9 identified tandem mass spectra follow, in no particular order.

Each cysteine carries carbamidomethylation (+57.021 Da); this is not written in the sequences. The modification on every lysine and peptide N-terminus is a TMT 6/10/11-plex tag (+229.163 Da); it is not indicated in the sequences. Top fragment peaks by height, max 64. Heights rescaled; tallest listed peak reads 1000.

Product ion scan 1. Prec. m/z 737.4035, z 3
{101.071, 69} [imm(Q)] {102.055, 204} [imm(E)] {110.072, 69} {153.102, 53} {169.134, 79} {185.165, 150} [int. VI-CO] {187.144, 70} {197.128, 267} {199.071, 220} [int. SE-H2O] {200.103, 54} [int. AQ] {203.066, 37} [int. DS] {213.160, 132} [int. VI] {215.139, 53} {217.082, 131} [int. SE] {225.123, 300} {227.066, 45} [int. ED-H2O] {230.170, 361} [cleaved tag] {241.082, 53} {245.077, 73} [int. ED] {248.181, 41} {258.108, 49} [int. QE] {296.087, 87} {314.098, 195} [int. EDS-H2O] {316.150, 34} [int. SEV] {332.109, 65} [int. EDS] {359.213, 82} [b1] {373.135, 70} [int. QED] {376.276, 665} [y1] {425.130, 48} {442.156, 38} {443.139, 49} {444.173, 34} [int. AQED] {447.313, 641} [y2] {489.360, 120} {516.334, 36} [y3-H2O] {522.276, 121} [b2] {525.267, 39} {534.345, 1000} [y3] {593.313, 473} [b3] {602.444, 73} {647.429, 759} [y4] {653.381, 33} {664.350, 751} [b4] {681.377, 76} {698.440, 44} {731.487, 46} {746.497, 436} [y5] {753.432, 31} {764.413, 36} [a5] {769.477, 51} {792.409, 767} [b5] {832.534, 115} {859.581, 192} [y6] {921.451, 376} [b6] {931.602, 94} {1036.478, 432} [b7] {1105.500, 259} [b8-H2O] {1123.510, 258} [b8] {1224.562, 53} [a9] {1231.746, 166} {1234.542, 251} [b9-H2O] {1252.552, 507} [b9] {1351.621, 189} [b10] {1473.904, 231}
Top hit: EYAAQEDSEVIVISAK 99%
Backbone bonds with an ion: 15 of 15

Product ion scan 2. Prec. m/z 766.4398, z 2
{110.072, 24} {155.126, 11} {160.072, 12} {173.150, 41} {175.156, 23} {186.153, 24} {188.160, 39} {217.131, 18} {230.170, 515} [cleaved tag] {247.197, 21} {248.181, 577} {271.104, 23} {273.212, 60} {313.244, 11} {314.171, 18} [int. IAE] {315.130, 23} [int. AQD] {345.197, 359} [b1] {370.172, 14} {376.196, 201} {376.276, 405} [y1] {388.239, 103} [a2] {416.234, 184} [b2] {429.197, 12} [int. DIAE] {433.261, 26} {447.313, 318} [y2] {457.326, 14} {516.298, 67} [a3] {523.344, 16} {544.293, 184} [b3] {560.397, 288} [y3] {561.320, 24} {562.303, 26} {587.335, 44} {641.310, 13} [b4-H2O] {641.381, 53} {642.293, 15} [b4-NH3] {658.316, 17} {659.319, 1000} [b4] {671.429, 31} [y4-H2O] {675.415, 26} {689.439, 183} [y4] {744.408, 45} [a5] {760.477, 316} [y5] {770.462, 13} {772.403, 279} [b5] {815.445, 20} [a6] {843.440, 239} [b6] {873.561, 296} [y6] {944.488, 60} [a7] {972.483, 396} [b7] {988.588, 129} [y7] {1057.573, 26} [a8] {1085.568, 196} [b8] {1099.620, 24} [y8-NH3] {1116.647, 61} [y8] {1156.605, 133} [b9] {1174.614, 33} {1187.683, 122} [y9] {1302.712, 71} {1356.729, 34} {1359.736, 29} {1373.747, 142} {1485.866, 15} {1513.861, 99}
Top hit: DAQDIAELAK 99%
Backbone bonds with an ion: 9 of 9

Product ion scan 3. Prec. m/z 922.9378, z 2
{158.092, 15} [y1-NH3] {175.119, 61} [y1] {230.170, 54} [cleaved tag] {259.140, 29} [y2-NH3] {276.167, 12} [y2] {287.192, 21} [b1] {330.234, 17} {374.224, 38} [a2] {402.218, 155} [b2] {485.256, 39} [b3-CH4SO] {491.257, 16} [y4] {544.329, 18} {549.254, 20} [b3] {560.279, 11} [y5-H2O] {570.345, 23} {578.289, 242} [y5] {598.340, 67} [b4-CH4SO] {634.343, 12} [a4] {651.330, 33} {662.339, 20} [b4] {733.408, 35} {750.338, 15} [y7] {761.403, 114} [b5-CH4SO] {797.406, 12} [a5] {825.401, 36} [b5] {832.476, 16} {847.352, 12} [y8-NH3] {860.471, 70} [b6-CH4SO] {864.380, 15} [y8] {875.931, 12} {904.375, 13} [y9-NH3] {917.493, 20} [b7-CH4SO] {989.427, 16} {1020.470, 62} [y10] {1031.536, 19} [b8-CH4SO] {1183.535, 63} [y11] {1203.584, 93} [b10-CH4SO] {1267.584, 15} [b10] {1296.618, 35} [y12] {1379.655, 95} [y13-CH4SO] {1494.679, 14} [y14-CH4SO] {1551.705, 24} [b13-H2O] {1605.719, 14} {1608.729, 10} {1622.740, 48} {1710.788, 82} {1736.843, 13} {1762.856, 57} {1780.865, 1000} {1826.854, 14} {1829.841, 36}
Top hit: GDM(+15.99)LYVGNGDSSQTR 99%
Backbone bonds with an ion: 11 of 14

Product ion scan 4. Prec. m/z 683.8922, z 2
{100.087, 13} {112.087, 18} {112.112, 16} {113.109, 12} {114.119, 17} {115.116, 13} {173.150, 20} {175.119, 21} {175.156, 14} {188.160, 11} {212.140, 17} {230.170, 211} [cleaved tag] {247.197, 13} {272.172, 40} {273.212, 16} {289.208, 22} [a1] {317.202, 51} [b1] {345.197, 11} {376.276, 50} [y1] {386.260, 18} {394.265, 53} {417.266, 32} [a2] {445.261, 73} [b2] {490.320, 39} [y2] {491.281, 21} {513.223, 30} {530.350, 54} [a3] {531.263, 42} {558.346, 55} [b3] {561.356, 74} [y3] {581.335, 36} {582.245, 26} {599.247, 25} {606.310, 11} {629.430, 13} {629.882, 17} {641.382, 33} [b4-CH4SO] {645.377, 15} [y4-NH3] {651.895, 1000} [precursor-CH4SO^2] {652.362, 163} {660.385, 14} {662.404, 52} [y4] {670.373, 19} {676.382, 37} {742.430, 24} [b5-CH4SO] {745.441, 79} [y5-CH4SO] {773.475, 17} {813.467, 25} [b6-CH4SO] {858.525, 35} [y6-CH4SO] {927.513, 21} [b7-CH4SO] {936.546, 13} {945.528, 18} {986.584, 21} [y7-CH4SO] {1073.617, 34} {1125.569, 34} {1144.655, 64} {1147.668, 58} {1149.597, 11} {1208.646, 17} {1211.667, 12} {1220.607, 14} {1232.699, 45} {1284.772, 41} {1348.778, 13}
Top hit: SQLM(+15.99)TANK 99%
Backbone bonds with an ion: 7 of 7

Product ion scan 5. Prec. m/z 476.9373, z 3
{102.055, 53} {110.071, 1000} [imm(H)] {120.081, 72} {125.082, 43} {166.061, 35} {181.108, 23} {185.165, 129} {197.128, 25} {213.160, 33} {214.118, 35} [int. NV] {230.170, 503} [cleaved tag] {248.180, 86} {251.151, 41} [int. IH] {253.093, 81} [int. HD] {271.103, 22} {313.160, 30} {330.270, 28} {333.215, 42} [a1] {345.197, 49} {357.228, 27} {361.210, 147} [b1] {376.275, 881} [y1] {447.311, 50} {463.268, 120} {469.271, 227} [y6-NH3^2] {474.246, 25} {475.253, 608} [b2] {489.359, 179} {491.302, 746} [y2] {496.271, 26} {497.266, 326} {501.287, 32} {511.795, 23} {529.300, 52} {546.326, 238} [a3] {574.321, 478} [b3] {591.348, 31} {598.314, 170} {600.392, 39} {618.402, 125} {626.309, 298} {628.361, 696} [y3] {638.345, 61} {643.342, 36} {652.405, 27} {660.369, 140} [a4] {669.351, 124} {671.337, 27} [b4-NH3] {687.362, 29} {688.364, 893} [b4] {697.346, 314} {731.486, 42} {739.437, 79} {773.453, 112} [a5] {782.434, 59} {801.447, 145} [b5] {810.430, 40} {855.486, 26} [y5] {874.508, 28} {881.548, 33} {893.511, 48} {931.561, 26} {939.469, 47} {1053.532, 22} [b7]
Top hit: MNVNIHDK 99%
Backbone bonds with an ion: 7 of 7

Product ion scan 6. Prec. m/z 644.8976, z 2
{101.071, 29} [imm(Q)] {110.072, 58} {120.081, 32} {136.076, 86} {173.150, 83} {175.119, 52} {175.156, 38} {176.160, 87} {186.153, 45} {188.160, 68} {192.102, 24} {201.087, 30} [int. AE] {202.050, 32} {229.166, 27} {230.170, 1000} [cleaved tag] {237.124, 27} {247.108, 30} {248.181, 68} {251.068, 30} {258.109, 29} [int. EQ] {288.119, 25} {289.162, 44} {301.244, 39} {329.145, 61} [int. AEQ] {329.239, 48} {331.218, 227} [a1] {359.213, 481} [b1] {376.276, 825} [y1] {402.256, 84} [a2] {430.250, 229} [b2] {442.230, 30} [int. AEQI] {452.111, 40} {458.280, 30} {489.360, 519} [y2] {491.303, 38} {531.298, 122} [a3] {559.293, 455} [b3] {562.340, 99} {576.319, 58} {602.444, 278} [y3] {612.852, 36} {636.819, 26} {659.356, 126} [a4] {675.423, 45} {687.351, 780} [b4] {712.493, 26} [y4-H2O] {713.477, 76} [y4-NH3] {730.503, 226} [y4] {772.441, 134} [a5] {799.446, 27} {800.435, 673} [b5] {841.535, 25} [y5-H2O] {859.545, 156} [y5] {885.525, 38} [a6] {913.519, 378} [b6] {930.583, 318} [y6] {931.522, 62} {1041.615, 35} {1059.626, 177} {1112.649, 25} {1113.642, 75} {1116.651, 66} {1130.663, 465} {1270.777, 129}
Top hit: EAEQIIK 99%
Backbone bonds with an ion: 6 of 6

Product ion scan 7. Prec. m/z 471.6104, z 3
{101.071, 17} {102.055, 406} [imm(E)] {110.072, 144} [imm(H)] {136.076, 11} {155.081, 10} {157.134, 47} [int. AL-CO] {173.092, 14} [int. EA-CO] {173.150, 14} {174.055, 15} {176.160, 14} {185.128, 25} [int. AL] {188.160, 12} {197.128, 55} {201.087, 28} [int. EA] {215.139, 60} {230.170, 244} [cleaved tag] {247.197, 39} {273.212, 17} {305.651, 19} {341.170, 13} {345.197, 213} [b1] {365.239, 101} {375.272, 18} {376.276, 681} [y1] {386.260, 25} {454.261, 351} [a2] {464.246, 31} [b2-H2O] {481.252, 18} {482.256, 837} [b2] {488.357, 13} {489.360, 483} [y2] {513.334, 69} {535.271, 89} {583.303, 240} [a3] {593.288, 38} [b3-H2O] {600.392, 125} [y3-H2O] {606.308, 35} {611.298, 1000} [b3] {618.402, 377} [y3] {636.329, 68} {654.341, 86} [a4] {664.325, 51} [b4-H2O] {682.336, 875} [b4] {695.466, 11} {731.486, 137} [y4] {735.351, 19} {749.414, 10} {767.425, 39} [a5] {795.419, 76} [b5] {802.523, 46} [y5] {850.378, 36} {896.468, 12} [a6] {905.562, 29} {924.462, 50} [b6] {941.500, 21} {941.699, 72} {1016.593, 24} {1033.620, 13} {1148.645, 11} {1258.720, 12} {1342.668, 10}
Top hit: DHEALEIK 99%
Backbone bonds with an ion: 7 of 7

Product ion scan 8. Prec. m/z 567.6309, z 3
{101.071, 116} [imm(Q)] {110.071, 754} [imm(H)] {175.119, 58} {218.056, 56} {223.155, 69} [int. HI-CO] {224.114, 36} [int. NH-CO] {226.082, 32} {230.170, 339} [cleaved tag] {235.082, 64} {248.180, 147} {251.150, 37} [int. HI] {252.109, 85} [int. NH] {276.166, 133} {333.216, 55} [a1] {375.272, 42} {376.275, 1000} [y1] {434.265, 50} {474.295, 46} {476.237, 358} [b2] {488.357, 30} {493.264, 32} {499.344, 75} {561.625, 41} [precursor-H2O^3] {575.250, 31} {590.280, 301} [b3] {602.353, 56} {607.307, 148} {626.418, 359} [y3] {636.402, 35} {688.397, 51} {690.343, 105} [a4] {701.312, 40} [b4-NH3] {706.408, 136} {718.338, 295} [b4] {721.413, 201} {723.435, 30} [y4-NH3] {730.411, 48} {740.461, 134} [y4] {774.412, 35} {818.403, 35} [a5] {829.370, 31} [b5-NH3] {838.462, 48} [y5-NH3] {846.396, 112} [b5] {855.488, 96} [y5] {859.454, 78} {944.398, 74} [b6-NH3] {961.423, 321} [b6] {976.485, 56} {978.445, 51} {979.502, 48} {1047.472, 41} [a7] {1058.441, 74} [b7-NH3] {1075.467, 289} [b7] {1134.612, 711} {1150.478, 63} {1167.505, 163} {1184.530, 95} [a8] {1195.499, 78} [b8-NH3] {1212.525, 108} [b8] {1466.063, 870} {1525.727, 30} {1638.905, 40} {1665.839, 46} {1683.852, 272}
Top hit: MDNQQDNHIK 99%
Backbone bonds with an ion: 8 of 9

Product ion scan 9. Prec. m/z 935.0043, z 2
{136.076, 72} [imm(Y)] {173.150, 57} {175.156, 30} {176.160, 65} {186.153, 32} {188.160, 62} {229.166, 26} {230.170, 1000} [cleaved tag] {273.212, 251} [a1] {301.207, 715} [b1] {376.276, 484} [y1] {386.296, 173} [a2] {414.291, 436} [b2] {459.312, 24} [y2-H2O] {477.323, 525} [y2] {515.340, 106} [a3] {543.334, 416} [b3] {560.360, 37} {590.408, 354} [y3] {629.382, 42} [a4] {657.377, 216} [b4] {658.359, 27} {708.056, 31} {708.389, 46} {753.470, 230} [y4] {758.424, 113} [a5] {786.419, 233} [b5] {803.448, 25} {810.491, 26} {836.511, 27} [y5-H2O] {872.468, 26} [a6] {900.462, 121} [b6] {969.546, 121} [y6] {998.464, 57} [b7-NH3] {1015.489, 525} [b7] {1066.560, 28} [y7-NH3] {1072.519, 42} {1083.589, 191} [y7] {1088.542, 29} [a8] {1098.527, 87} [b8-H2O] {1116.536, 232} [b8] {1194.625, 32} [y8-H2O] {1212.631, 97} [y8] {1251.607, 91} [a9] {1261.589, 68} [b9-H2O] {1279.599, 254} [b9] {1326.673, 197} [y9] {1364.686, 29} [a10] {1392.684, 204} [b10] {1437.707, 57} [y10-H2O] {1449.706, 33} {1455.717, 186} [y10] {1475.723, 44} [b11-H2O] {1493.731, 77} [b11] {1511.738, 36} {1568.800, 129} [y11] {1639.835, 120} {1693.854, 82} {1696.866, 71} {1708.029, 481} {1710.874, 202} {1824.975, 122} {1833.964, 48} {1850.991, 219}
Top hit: AIENENDTYLTK 99%
Backbone bonds with an ion: 11 of 11

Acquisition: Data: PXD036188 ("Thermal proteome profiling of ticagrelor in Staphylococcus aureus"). Sample organism: Staphylococcus aureus. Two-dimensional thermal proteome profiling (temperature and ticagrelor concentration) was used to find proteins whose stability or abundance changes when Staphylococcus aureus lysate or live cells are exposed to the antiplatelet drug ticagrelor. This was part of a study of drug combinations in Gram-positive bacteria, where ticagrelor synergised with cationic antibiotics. Cleaved with trypsin. Measured on Q Exactive.